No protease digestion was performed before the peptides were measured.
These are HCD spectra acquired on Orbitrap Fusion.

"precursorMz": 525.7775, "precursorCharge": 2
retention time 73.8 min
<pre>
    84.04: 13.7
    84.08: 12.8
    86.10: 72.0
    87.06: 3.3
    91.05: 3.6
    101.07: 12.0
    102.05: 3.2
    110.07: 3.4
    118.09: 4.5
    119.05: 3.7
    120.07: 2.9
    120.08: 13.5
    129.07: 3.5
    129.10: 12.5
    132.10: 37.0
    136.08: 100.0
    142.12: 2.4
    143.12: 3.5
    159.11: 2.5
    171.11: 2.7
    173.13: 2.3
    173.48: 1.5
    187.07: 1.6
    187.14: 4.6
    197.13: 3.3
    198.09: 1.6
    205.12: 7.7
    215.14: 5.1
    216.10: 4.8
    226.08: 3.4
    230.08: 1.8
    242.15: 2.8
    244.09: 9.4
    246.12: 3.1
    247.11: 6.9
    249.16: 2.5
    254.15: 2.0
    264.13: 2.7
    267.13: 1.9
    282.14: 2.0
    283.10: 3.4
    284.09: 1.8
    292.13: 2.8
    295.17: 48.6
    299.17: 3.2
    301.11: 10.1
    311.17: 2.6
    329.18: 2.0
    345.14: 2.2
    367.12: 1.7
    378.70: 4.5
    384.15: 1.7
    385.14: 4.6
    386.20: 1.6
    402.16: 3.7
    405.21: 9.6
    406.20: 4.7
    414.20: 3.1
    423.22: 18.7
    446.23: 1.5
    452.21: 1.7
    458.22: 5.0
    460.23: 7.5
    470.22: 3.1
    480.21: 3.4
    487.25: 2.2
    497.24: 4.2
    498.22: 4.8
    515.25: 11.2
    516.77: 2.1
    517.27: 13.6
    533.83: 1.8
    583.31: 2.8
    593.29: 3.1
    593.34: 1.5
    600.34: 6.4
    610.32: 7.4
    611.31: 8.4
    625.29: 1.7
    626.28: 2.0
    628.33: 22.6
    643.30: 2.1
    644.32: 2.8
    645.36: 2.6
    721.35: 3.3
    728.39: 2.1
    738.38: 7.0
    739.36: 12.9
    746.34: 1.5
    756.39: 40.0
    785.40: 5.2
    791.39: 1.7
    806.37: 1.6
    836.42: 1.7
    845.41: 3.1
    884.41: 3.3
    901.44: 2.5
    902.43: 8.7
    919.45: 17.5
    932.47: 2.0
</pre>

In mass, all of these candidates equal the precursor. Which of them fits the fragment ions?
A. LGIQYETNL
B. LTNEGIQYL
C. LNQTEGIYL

B, that is, LTNEGIQYL.

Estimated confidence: 0.99
Labelled peaks: 84.04 (immonium E-H2O); 86.10 (immonium L/I); 87.06 (immonium N); 101.07 (immonium Q); 102.05 (immonium E); 132.10 (y1); 136.08 (immonium Y); 143.12 (int. GI-CO); 171.11 (int. GI); 187.07 (int. EG); 187.14 (a2); 197.13 (b2-H2O); 198.09 (int. TN-H2O); 215.14 (b2); 216.10 (int. TN); 226.08 (int. NE-H2O); 242.15 (int. IQ); 244.09 (int. NE); 264.13 (int. QY-CO); 283.10 (int. NEG-H2O); 292.13 (int. QY); 295.17 (y2); 299.17 (int. GIQ); 301.11 (int. NEG); 311.17 (b3-H2O); 329.18 (b3); 345.14 (int. TNE); 402.16 (int. TNEG); 405.21 (y3-H2O); 406.20 (y3-NH3); 414.20 (int. NEGI); 423.22 (y3); 458.22 (b4); 487.25 (a5); 497.24 (b5-H2O); 498.22 (b5-NH3); 515.25 (b5); 516.77 (p-H2O^2); 517.27 (p-NH3^2); 593.34 (y5); 600.34 (a6); 610.32 (b6-H2O); 611.31 (b6-NH3); 628.33 (b6); 728.39 (a7); 738.38 (b7-H2O); 739.36 (b7-NH3); 756.39 (b7); 836.42 (y7); 901.44 (b8-H2O); 902.43 (b8-NH3); 919.45 (b8)